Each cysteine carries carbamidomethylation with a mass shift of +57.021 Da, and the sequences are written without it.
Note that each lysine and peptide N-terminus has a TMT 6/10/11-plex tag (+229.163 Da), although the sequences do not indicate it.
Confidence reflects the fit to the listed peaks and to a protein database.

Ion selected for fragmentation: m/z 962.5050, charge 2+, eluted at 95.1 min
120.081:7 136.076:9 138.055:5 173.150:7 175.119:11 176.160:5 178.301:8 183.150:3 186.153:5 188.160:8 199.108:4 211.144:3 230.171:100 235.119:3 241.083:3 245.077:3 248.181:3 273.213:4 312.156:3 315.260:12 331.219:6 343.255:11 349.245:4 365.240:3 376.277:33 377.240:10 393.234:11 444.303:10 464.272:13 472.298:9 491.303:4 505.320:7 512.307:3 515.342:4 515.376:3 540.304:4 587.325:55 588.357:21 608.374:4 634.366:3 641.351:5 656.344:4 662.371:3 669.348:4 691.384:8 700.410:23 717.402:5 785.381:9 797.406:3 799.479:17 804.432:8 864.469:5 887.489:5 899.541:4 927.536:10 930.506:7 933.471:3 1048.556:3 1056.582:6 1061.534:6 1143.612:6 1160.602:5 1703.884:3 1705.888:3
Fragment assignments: whole tag = 230.171, a1 = 315.260, b1 = 343.255, y1 = 376.277, a2 = 444.303, b2 = 472.298, y2 = 505.320, b3 = 587.325, y3 = 634.366, y9^2+ = 669.348, b4 = 700.410, y4-64 = 717.402, b5 = 799.479, y5-64 = 804.432, a6 = 899.541, b6 = 927.536, precursor-64^2+ = 930.506, y6-64 = 933.471, b7 = 1056.582, y7-64 = 1061.534, b8 = 1143.612, y8-64 = 1160.602
Putative IDs:
1) LEDLVQESM[Oxidation]EEK (99%)
Mods: oxidation on M9; Formula: C76[13C]8H140N16[15N]2O30S; Precursor mass error: +2.2 ppm; Matched intensity: 59%; Bond coverage: 11 of 11; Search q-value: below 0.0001; Protein: Dystonin (Dst, A0A087WPR7); Position in protein: 517-528; Taxon: Mus musculus; Residues the ladder does not order: none
Likely also present: YAPTTTPSPEDGFEVQPLHPDK, 3+, precursor 962.17. Ions: b2 = 464.272, y2 = 491.303, y3 = 588.357, b4 = 662.371, b6 = 864.469, b8 = 1048.556

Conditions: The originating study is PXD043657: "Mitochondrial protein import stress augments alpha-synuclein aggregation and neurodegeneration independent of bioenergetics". Species: Mus musculus. Experimental condition: material: spinal cord, Triton X-100 insoluble fraction; extract: 0.5% Triton X-100 insoluble fraction. Protease: trypsin. Note that the instrument was Orbitrap Fusion Lumos.